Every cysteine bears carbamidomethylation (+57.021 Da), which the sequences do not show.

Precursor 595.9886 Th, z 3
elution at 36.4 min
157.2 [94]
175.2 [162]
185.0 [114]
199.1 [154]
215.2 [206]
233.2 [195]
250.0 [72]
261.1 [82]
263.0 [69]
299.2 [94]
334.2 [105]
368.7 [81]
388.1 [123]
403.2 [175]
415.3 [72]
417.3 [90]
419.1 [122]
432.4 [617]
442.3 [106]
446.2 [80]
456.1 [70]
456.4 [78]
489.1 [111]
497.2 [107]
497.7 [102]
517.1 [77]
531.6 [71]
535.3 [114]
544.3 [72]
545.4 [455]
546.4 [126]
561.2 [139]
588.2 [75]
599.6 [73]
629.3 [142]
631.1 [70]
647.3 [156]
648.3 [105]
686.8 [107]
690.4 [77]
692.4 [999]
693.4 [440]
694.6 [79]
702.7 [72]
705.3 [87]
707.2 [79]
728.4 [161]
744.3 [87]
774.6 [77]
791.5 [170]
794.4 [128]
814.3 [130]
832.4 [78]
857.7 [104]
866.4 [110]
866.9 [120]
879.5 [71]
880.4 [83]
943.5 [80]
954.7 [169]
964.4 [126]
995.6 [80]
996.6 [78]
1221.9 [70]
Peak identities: y1 +R = 175.2, y4 +TVG = 432.4, y5 +L = 545.4, y6 +F = 692.4, y7 +V = 791.5, y8 +Y = 954.7, b2 +LA = 185.0, b6 = 647.3, b8 +AN = 832.4, b9 +Y = 995.6, b13(2+) = 728.4, y2-NH3 = 215.2, y4-NH3 = 415.3, b6-H2O = 629.3, a7 = 690.4, a2 or y1-H2O = 157.2, y5 isotope = 546.4, y6 isotope = 693.4
Suggested sequence: LASDFLANYVFLTVGR 99%
Modifications: none
Precursor error: -1.2 ppm
Matched intensity: 49%
Cleavages seen: 9 of 15
From protein: RNA helicase (CHLRE_10g427700v5, A0A2K3D9L7)
Location: 366-381
Neutral mass: 1784.944 Da
Residues the ladder does not order: L1-A2, S3-L6, A7-N8, V14-G15

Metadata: The sample is from Chlamydomonas reinhardtii. Sample details: material: cells; genotype: expressing Venus-3xFLAG-tagged chloroplast protein; treatment: anti-FLAG affinity purification; medium: TP medium, air bubbling, 150 umol photons m-2 s-1 light; extract: FLAG pull-down eluate, in-gel tryptic digest. Digestion protease: trypsin. Instrument used: Orbitrap Fusion Lumos. Low-resolution MS/MS; allow 0.5 m/z on fragment masses.